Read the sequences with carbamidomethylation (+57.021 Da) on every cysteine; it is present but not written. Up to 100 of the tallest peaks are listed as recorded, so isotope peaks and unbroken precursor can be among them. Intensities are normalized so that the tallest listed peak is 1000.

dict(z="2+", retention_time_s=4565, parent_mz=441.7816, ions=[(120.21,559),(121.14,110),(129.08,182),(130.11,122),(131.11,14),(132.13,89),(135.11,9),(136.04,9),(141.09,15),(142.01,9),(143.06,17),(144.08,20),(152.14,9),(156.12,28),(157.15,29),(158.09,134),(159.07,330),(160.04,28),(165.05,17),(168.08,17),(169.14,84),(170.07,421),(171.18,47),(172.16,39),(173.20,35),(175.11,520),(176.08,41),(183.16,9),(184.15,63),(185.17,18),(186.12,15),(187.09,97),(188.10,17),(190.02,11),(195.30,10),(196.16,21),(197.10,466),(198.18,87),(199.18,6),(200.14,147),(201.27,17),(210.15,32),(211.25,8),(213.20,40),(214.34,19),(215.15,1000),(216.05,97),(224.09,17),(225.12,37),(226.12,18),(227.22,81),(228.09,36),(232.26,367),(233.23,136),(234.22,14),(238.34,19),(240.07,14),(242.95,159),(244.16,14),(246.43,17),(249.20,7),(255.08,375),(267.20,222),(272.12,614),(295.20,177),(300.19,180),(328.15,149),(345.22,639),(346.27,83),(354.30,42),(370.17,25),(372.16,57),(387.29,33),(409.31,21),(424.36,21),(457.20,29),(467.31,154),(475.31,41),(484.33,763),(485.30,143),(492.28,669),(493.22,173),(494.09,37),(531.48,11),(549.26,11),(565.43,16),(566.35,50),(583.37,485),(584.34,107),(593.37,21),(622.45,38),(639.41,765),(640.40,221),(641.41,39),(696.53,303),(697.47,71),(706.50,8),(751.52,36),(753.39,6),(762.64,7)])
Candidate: WLVPVIR, firm
Modified residues: none; Molecular formula: C44H71N11O8; Mass error: -0.1 ppm; Bonds covered: 5 of 6; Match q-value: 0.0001; Observed mass: 881.549 Da
Assignments: 157.15 [y(1)-H2O], 158.09 [y(1)-NH3], 175.11 [y(1)], 242.95 [y(4)++], 272.12 [a(2)], 300.19 [b(2)], 370.17 [y(3)-NH3], 387.29 [y(3)], 467.31 [y(4)-NH3], 484.33 [y(4)], 485.30 [y(4) isotope], 566.35 [y(5)-NH3], 583.37 [y(5)], 584.34 [y(5) isotope], 696.53 [y(6)], 697.47 [y(6) isotope]

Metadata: Species of origin: Mycolicibacterium smegmatis. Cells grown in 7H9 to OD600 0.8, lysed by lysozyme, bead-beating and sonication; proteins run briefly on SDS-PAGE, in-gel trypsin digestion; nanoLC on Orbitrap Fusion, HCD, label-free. Sample details: material: whole cells; medium: Middlebrook 7H9; time: mid-exponential phase (OD600 0.8); genotype: wild type. Peptides were generated by digestion with trypsin. These spectra were measured on Orbitrap Fusion. Low-resolution MS/MS; allow 0.5 m/z on fragment masses.